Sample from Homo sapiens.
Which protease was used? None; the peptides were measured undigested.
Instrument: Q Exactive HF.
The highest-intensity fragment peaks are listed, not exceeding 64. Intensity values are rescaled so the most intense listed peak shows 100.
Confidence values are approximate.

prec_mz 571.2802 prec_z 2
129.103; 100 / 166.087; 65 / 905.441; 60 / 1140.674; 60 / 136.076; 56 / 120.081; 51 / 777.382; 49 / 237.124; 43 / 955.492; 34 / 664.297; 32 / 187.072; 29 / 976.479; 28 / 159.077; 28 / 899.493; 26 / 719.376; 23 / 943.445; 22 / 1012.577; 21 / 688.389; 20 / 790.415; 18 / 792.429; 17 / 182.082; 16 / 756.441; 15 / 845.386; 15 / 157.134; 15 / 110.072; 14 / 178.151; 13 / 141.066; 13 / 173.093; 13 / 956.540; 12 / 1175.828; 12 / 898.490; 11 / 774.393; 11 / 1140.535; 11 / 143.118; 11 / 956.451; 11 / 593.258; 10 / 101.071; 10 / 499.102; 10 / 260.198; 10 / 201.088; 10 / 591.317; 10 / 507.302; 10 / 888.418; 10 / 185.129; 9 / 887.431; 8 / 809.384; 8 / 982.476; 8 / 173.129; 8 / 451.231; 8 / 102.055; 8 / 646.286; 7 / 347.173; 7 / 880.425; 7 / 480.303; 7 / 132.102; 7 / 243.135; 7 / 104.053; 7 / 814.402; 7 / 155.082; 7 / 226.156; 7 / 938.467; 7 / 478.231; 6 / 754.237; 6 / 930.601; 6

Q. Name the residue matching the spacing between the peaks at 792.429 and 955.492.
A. The step is 163.063; tyrosine (Y) has residue mass 163.063 and matches it.

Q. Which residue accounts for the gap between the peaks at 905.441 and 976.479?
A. For a gap of 71.038, the match is alanine (A), with residue mass 71.037.

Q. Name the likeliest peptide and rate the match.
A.
* GEYDKAIQAF, very strong, 99%

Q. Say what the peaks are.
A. 101.071 -> immonium Q, 102.055 -> immonium E, 120.081 -> immonium F, 136.076 -> immonium Y, 157.134 -> internal AI-CO, 159.077 -> a2, 166.087 -> y1, 185.129 -> internal AI, 187.072 -> b2, 237.124 -> y2, 347.173 -> y3-H2O, 478.231 -> internal YDKA, 593.258 -> b5, 646.286 -> b6-H2O, 664.297 -> b6, 777.382 -> b7, 792.429 -> y7, 887.431 -> b8-H2O, 888.418 -> b8-NH3, 905.441 -> b8, 938.467 -> y8-NH3, 955.492 -> y8, 976.479 -> b9

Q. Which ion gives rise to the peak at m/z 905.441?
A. The peak at m/z 905.441 is the ion b8, which here means the first 8 residues (GEYDKAIQ), charge 1+.

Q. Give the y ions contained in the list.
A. y1, y2, y7 and y8.

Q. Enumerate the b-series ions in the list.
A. b2, b5, b6, b7, b8 and b9.